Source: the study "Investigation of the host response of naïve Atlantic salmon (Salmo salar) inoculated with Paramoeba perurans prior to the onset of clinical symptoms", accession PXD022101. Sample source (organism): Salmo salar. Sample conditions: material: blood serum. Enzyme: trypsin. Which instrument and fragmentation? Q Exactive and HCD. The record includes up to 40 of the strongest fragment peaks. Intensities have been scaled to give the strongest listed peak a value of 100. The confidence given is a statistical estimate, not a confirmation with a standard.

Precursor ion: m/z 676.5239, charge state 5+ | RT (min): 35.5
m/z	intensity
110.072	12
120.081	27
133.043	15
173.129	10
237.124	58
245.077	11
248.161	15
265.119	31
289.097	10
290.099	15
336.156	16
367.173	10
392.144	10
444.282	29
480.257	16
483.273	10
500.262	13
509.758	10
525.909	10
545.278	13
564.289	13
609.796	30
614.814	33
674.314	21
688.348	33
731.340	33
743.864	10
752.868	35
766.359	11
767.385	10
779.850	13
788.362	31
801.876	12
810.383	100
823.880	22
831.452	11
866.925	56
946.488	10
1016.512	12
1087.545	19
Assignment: TGAHLVSTHNAEENNALDEFTQWSSRPNPR - high
Modified residues: none | Theoretical neutral mass: 3377.5773 Da | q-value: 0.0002 | Protein: Lectin (LOC106597314, A0A1S3QVR5) | Location: 75-104 | Measured neutral mass: 3377.583 Da
Identified fragments: H immonium at 110.072; F immonium at 120.081; internal DE at 245.077; b4+ at 367.173; internal DEF at 392.144; b5+ at 480.257; y4+ at 483.273; y8++ at 500.262; b10++ at 509.758; b15+++ at 525.909; b11++ at 545.278; y9++ at 564.289; b12++ at 609.796; y10++ at 614.814; b13++ at 674.314; y11++ at 688.348; b14++ at 731.340; y12-H2O++ at 743.864; y12++ at 752.868; b15-NH3++ at 779.850; b15++ at 788.362; y13-NH3++ at 801.876; y13++ at 810.383; b16++ at 823.880; y14++ at 866.925
Likely co-fragmented peptide: SSDFELLC(cam)QDGTTQPVTK (3+, m/z 675.99): y2+ at 248.161; b3+ at 290.099; y4+ at 444.282; y8+ at 831.452; y9+ at 946.488